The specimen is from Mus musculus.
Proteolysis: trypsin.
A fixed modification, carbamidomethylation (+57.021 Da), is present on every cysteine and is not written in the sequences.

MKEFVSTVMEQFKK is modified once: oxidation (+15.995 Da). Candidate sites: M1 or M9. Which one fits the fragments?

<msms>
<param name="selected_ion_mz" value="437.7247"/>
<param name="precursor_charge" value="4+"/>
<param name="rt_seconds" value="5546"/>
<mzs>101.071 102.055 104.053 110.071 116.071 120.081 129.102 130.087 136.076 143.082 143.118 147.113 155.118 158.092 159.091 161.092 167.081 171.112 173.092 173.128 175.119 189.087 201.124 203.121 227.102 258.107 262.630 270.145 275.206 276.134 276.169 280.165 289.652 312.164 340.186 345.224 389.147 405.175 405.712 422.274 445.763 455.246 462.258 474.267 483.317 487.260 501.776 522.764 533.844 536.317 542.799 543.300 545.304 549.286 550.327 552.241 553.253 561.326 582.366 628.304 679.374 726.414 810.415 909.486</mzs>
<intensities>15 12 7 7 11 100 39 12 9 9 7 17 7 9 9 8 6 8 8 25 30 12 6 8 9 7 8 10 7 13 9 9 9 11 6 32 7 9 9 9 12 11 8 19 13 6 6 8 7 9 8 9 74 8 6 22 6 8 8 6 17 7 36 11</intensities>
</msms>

The modification sits at M1, so the peptide is M[Oxidation]KEFVSTVMEQFKK. Placement on M1 fits b2 at 276.134, b4 at 552.241 and y6 at 810.415; placement on M9 does not.

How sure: secure, 99%
Labelled peaks: y1 +K = 147.11, y2 +K = 275.21, y3 +F = 422.27, y4 +Q = 550.33, y5 +E = 679.37, y5 2+ = 340.19, y6 +M = 810.42, y6 2+ = 405.71, y7 +V = 909.49, y7 2+ = 455.25, y9 2+ +ST = 549.29, b2 +M[Oxidation]K = 276.13, b3 +E = 405.18, b4 +F = 552.24, y1-H2O = 129.10, y1-NH3 = 130.09, int(MEQ) = 389.15, Q immonium = 101.07, E immonium = 102.06, M immonium = 104.05, F immonium = 120.08